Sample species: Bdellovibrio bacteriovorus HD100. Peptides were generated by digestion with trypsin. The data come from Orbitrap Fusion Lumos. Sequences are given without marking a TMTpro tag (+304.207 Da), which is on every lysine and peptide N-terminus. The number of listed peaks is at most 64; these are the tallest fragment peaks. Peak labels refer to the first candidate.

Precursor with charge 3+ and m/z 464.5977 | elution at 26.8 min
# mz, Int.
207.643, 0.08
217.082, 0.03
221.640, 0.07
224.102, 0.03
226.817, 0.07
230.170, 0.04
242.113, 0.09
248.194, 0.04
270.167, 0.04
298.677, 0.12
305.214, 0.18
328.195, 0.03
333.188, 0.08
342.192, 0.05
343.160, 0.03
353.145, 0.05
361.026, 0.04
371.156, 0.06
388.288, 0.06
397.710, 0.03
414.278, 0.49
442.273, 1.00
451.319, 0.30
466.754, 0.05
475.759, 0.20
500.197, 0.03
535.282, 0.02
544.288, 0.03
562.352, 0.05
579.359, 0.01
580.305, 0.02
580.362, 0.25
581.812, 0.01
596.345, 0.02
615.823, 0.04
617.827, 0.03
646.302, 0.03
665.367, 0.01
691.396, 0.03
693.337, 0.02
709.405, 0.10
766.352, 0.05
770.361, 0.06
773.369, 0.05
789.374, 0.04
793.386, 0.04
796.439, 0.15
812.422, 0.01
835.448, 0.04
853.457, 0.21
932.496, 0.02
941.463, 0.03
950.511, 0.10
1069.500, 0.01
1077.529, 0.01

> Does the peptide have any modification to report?
None to report.

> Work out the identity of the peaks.
451.32 y1 +K
580.36 y2 +E
709.41 y3 +E
796.44 y4 +S
853.46 y5 +G
950.51 y6 +P
475.76 y6++
442.27 b1 +H
221.64 b1++
270.17 b2++ +P
596.35 b3 +G
298.68 b3++
342.19 b4++ +S
812.42 b5 +E
941.46 b6 +E
562.35 y2-H2O
691.40 y3-H2O
835.45 y5-H2O
932.50 y6-H2O
466.75 y6-H2O++
665.37 b4-H2O
333.19 b4-H2O++
397.71 b5-H2O++
414.28 a1
217.08 internal SE
224.10 internal PGS-H2O
242.11 internal PGS
371.16 internal PGSE
500.20 internal PGSEE
305.21 whole tag

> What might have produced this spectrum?
1. HPGSEEK (0.99)

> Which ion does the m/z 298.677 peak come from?
The identity of the m/z 298.677 peak is b3++: the first 3 residues (HPG), charge 2+.